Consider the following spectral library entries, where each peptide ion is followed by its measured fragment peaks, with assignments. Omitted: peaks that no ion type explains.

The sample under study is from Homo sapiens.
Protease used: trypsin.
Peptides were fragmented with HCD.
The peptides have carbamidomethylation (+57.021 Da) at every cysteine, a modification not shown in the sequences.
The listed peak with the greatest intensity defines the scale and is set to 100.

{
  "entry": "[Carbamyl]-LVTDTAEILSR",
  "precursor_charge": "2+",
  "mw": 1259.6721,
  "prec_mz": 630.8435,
  "mz_values": [129.102, 157.097, 1005.521, 789.452, 175.119, 904.475, 987.513, 256.165, 688.398, 617.363, 488.318, 375.236, 886.455, 1104.599, 262.151, 626.316, 217.082, 773.369, 1086.567, 201.122, 199.072],
  "intensity_values": [100, 57, 47, 28, 26, 23, 20, 18, 16, 16, 16, 14, 12, 11, 11, 11, 10, 10, 9, 9, 6],
  "ion": ["a1", "b1", "y9", "y7", "y1", "y8", "y9-H2O", "b2", "y6", "y5", "y4", "y3", "b8", "y10", "y2", "b6-H2O", "internal-TD", "b7", "b10", "internal-VT", "internal-TD-H2O"]
}
Chance of being right: 0.99

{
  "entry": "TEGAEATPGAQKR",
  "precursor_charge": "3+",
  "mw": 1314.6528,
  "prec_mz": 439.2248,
  "mz_values": [656.384, 203.103, 328.696, 231.097, 757.431, 258.109, 559.331, 543.289, 379.219, 102.055, 828.470, 201.087, 288.119, 329.145, 129.066, 101.071, 534.284, 541.227, 470.252, 479.259, 175.119, 173.092, 639.354, 341.146, 359.156, 159.076, 607.808, 213.087, 187.071, 957.515, 502.309, 488.198, 559.239, 284.124, 431.273, 272.123, 370.212, 514.778, 414.736, 302.136, 505.771, 169.061, 303.215, 155.082, 470.190, 270.110, 127.087],
  "intensity_values": [100, 73, 40, 27, 20, 19, 19, 16, 12, 12, 11, 11, 9, 9, 8, 8, 8, 7, 6, 6, 5, 5, 5, 5, 5, 4, 4, 4, 4, 4, 4, 4, 3, 3, 3, 3, 3, 3, 3, 3, 3, 3, 2, 2, 2, 2, 2],
  "ion": ["y6", "a2", "y6++", "b2", "y7", "internal-EGA", "y5", "y11++", "y7++", "immonium E", "y8", "internal-AE", "b3", "internal-GAEA", "internal-GA", "immonium Q", "y11-H2O++", "b6-H2O", "y9-H2O++", "y9++", "y1", "internal-AT", "y6-NH3", "b4-H2O", "b4", "internal-EG-CO", "y12++", "b2-H2O", "internal-EG", "y9", "y4", "b5", "b6", "internal-EAT-H2O", "y3", "internal-AEA", "y7-H2O++", "y10++", "y8++", "internal-EAT", "y10-H2O++", "internal-EG-H2O", "y2", "internal-PG", "b5-H2O", "b3-H2O", "internal-PG-CO"]
}
Chance of being right: 0.99

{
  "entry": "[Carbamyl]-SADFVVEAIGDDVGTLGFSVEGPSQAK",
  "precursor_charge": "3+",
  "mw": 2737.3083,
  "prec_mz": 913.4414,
  "mz_values": [563.247, 464.178, 587.312, 317.108, 1106.545, 662.315, 1377.703, 902.455, 716.359, 1219.635, 862.406, 530.289, 436.186, 815.418],
  "intensity_values": [100, 98, 90, 89, 78, 64, 32, 28, 22, 22, 20, 19, 19, 15],
  "ion": ["b5", "b4", "y6", "b3", "y11", "b6", "y14", "y9", "y7", "y12", "b8", "y5", "a4", "y8"]
}
Chance of being right: 0.99

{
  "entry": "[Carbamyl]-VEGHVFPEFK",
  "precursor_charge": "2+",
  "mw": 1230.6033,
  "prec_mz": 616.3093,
  "mz_values": [120.081, 294.181, 147.113, 129.102, 110.071, 520.277, 466.205, 115.087, 130.086, 565.272, 423.199, 324.130, 227.103, 374.171, 667.348, 438.209, 143.082, 294.156, 195.088, 167.093, 712.341, 102.055, 306.119, 766.413, 209.140, 276.170, 237.135, 441.223, 405.211, 199.108],
  "intensity_values": [100, 99, 96, 90, 79, 76, 64, 63, 60, 37, 37, 36, 33, 32, 31, 31, 28, 28, 27, 27, 23, 13, 12, 12, 12, 11, 11, 10, 9, 9],
  "ion": ["immonium F", "y2", "y1", "y1-H2O", "immonium H", "y4", "b4", "a1", "y1-NH3", "b5", "internal-EGHV", "internal-EGH", "internal-PE", "internal-FPE", "y5", "a4", "b1", "internal-GHV", "internal-GH", "internal-GH-CO", "b6", "immonium E", "internal-EGH-H2O", "y6", "internal-HV-CO", "y2-H2O", "internal-HV", "internal-GHVF", "y3-H2O", "internal-PE-CO"]
}
Chance of being right: 0.99